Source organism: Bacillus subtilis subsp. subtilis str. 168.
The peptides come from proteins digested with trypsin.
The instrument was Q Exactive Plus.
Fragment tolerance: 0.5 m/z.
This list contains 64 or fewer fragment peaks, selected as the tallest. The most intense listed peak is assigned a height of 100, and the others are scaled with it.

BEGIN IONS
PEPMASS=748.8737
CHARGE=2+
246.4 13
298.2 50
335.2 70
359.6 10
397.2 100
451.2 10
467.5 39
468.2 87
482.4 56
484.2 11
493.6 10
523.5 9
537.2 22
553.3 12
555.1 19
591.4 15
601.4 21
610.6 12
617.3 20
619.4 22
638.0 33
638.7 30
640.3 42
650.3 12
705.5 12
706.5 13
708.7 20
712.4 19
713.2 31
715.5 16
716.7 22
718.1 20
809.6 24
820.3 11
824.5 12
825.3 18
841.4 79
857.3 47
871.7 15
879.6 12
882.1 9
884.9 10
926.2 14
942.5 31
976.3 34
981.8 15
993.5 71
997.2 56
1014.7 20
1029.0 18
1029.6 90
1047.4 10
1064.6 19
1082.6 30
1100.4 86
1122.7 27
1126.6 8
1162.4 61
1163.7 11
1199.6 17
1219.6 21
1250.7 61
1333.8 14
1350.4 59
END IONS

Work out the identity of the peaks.
335.2 = y3; 482.4 = y4; 553.3 = y5; 640.3 = y6; 841.4 = y8; 942.5 = y9; 1029.6 = y10; 1100.4 = y11; 1199.6 = y12; 706.5 = y14++; 298.2 = b3; 397.2 = b4; 468.2 = b5; 555.1 = b6; 857.3 = b9; 1162.4 = b12; 1219.6 = b13; 537.2 = b6-H2O

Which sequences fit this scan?
(fo)-GVIVASTNSSAFGMK, probability 0.90

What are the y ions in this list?
y3, y4, y5, y6, y8, y9, y10, y11, y12 and y14.

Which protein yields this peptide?
Putative ribosomal RNA large subunit methyltransferase YwbD (ywbD, P39587), residues 333 to 347.

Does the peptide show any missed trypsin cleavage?
None.

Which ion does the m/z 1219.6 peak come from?
The peak at m/z 1219.6 comes from b13, that is, the first 13 residues (GVIVASTNSSAFG), charge 1+.